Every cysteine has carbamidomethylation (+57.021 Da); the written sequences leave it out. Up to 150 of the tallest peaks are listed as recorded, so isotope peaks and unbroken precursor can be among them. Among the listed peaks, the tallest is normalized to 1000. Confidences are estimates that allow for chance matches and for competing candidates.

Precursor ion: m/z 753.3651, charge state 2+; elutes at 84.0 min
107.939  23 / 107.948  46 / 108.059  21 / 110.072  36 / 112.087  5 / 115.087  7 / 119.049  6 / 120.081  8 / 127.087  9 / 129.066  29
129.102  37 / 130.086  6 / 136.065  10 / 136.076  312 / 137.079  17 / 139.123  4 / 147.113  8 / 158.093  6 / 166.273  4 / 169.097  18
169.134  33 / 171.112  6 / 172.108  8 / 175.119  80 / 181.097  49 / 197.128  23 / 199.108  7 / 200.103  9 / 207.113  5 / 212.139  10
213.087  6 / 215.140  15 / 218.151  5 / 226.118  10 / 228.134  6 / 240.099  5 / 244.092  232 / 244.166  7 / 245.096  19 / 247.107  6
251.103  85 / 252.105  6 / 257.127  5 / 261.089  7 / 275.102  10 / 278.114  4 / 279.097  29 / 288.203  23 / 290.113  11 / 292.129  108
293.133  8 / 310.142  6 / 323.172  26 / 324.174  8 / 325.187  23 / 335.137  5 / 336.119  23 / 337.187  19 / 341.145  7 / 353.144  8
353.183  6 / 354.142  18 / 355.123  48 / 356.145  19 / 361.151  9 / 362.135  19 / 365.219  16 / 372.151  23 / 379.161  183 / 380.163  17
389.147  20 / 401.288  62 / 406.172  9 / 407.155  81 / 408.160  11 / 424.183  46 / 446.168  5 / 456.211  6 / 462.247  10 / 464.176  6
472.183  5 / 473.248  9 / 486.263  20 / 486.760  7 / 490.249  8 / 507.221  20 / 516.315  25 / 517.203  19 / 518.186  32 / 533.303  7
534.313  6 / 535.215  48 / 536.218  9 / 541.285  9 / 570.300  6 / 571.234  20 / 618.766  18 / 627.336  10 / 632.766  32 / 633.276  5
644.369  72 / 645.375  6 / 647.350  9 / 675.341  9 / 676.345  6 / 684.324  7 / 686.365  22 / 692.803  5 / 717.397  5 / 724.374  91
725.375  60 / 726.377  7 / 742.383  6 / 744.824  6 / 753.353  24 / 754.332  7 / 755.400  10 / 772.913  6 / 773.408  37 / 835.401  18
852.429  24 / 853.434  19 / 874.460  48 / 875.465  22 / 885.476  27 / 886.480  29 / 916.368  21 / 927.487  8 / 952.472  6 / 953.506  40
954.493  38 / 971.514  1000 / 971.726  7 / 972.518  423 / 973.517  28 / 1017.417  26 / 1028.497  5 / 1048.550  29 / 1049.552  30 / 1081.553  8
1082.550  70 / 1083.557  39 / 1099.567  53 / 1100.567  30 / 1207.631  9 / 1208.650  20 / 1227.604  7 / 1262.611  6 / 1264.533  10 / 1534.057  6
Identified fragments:
immonium R-NH3 112.087
b2 129.066
immonium Y 136.076
immonium Y isotope 137.079
y1-NH3 158.093
internal PT-CO 171.112
y1 175.119
internal PT-H2O 181.097
internal PT 199.108
internal QP 226.118
b3 244.092
b3 isotope 245.096
internal DY-CO 251.103
internal DY-CO isotope 252.105
internal DY 279.097
y2 288.203
internal YQ 292.129
internal YQ isotope 293.133
internal GDY 336.119
a4 379.161
a4 isotope 380.163
b4-H2O 389.147
y3 401.288
b4 407.155
b4 isotope 408.160
internal QPTE 456.211
internal GDYQ 464.176
y8++ 486.263
y8++ isotope 486.760
a5 507.221
y4 516.315
b5-H2O 517.203
b5-NH3 518.186
b5 535.215
b5 isotope 536.218
y9-H2O++ 541.285
internal PTEQD 571.234
y5-NH3 627.336
y5 644.369
y5 isotope 645.375
internal PTEQDI 684.324
y6-H2O 755.400
y6 773.408
y7 874.460
y7 isotope 875.465
y8-H2O 953.506
y8-NH3 954.493
y8 971.514
y8 isotope 972.518
y8 2nd isotope 973.517
y9-H2O 1081.553
y9-NH3 1082.550
y9-NH3 isotope 1083.557
y9 1099.567
y9 isotope 1100.567
Peptide matches:
  AGDYQPTEQDILR (firm, 99%)
Modifications: none | Elemental formula: C64H100N18O24 | Intensity explained: 72% | Bond coverage: 11 of 12 | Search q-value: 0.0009 | Source protein: Guanine nucleotide-binding protein G(o) subunit alpha (Gnao1, P18872) | Position in protein: 165-177 | Specificity: one end was not made by the enzyme | Order taken from the database: A1-G2

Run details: The sample was taken from Mus musculus. Sample conditions: material: whole brain lysate immunoprecipitate; treatment: anti-Gαo IP, GDP; dose: 100 µM nucleotide; extract: gel plug in-gel tryptic digest. The protease here was trypsin. The spectra come from Q Exactive Plus, and fragmentation was by HCD.